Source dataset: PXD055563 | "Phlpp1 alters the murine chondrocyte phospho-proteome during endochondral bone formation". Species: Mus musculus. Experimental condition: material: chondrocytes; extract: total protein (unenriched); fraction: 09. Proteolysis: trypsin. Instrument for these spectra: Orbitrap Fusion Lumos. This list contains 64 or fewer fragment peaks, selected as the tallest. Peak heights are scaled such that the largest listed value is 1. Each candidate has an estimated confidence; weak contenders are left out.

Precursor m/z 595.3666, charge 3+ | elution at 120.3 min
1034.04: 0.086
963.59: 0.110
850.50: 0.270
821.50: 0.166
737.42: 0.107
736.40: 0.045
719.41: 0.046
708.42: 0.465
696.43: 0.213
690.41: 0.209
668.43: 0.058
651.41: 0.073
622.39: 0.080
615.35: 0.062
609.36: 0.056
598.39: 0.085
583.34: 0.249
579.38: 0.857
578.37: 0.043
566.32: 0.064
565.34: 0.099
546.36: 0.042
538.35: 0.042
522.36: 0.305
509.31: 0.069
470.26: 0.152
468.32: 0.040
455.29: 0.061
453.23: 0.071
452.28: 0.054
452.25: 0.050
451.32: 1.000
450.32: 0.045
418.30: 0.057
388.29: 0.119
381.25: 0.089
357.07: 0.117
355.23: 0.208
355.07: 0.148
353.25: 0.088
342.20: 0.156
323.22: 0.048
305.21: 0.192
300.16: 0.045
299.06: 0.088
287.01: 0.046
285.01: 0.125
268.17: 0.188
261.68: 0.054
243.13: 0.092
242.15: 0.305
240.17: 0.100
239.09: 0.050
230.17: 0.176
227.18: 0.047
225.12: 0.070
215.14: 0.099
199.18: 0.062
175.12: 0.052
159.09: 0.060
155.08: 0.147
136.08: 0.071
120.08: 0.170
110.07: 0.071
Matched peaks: {"451.32": "y1+", "522.36": "y2+", "261.68": "y2++", "579.38": "y3+", "708.42": "y4+", "821.50": "y5+", "242.15": "b2+", "355.23": "b3+", "468.32": "b4+", "583.34": "b5+", "696.43": "b6+", "850.50": "b8+", "963.59": "b9+", "690.41": "y4-H2O+", "225.12": "b2-NH3+", "565.34": "b5-H2O+", "566.32": "b5-NH3+", "668.43": "a6+", "155.08": "int. PG", "199.18": "int. LL-CO", "215.14": "int. IE-CO", "227.18": "int. LL", "243.13": "int. IE", "268.17": "int. LPG", "300.16": "int. IEG", "342.20": "int. LLD", "381.25": "int. LPGI", "455.29": "int. LLDL", "470.26": "int. QLLD", "305.21": "intact tag"}
Ranking:
1) IQLLDLPGIIEGAK[+304.2071]: 99%
PTMs: a TMTpro tag on K14
Precursor mass error: -0.0 ppm
Intensity explained: 70%
Backbone bonds with an ion: 11 of 13
Protein: Developmentally-regulated GTP-binding protein 1 (Drg1, P32233)
Residues: 113-126
Neutral mass: 1783.078 Da
Residues whose order the peaks leave open: I1-Q2, P7-G8